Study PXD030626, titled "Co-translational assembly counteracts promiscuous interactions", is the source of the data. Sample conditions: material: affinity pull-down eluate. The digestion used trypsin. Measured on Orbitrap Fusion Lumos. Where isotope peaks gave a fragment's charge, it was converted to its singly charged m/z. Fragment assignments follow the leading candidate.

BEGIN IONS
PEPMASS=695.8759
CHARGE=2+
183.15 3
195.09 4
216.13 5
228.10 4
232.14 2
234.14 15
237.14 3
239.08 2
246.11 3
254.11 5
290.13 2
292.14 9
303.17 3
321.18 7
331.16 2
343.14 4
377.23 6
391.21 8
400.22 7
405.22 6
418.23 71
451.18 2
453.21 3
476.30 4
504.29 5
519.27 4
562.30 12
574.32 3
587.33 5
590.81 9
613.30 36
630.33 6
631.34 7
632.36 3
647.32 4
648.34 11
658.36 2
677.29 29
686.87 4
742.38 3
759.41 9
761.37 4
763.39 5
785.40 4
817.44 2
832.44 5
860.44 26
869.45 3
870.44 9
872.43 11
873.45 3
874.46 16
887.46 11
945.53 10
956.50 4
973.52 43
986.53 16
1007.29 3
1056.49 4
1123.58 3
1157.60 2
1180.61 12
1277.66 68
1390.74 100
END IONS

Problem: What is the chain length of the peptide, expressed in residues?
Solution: 14 residues.

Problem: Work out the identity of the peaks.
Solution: 234.14: y2+, 321.18: y3+, 418.23: y4+, 574.32: y6+, 631.34: y7+, 759.41: y8+, 887.46: y9+, 986.53: y10+, 1123.58: y11+, 562.30: y11++, 1180.61: y12+, 590.81: y12++, 1277.66: y13+, 405.22: b4+, 504.29: b5+, 632.36: b6+, 817.44: b8+, 874.46: b9+, 973.52: b10+, 1157.60: b12+, 216.13: y2-H2O+, 303.17: y3-H2O+, 400.22: y4-H2O+, 742.38: y8-NH3+, 869.45: y9-H2O+, 870.44: y9-NH3+, 630.33: y13-H2O++, 956.50: b10-NH3+, 183.15: a2+, 377.23: a4+, 476.30: a5+, 945.53: a10+, 686.87: precursor-H2O++, 1390.74: precursor+, 195.09: internal-GH, 237.14: internal-HV, 292.14: internal-PGH, 391.21: internal-PGHV, 519.27: internal-PGHVQ, 647.32: internal-PGHVQQ

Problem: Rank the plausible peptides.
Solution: IPGHVQQGGVPSSK (0.99)

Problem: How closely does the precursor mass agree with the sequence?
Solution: The theoretical m/z is 695.8755, which gives an error of +0.6 ppm.

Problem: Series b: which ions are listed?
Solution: b4, b5, b6, b8, b9, b10 and b12.

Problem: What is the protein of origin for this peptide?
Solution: ATP-dependent 6-phosphofructokinase subunit alpha (PFK1, P16861), residues 856 to 869.

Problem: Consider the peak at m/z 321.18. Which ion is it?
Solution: m/z 321.18 is identified as y3+, representing the last 3 residues (SSK), charge 1+.